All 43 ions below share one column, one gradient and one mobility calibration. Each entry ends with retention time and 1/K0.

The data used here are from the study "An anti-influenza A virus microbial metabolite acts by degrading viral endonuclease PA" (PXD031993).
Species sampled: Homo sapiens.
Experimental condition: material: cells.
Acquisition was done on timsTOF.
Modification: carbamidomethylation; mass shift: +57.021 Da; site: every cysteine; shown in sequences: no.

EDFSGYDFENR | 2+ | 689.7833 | 38.5 min | 0.967
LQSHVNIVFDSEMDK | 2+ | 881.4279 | 42.1 min | 1.119
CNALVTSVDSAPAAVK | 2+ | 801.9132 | 38.4 min | 1.052
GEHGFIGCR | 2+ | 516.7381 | 11.6 min | 0.857
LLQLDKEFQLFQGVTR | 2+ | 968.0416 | 75.2 min | 1.215
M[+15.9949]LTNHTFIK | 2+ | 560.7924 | 17.7 min | 0.917
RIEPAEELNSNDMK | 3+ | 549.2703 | 22.4 min | 0.883
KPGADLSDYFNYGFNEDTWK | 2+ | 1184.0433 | 68.3 min | 1.271
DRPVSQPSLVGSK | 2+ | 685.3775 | 16.5 min | 0.975
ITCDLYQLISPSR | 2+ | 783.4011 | 64.0 min | 1.054
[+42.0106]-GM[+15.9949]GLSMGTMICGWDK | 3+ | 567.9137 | 50.2 min | 0.790
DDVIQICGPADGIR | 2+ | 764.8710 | 49.3 min | 1.022
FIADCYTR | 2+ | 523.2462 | 25.5 min | 0.860
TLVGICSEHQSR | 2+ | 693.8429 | 16.0 min | 1.010
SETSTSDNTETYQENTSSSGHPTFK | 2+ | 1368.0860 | 16.4 min | 1.297
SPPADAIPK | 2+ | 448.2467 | 16.9 min | 0.805
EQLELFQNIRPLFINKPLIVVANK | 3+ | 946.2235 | 80.6 min | 1.076
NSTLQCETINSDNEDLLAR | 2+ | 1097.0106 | 43.1 min | 1.247
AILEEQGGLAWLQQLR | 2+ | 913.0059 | 79.7 min | 1.147
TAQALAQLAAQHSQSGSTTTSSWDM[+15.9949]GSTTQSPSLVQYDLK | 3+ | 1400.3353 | 58.1 min | 1.299
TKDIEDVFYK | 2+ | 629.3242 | 34.1 min | 0.952
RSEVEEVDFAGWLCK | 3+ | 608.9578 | 61.4 min | 0.915
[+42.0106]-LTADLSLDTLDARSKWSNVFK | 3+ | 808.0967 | 66.2 min | 1.111
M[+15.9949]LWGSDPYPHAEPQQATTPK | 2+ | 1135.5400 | 36.0 min | 1.250
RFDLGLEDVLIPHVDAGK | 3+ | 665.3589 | 72.3 min | 0.947
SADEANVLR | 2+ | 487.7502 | 15.3 min | 0.825
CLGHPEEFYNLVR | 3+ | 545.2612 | 47.8 min | 0.871
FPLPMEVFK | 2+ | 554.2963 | 75.1 min | 0.882
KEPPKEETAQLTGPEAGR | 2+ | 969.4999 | 10.6 min | 1.133
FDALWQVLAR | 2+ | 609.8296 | 77.4 min | 0.905
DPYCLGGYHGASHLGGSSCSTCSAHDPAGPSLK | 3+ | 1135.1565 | 30.0 min | 1.157
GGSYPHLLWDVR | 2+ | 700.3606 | 52.6 min | 0.992
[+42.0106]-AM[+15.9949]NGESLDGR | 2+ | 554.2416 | 13.4 min | 0.879
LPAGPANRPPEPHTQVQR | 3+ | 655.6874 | 14.0 min | 0.857
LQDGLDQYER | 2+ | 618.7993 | 25.1 min | 0.937
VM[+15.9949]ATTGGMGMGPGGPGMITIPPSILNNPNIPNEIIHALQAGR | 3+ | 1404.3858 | 89.6 min | 1.244
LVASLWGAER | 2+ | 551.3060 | 47.3 min | 0.867
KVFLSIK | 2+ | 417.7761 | 26.5 min | 0.811
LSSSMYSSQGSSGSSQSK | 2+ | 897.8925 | 11.4 min | 1.107
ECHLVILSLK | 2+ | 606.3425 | 48.4 min | 0.962
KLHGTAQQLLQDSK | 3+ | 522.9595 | 15.1 min | 0.778
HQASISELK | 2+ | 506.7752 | 10.7 min | 0.882
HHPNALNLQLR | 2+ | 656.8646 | 22.6 min | 0.989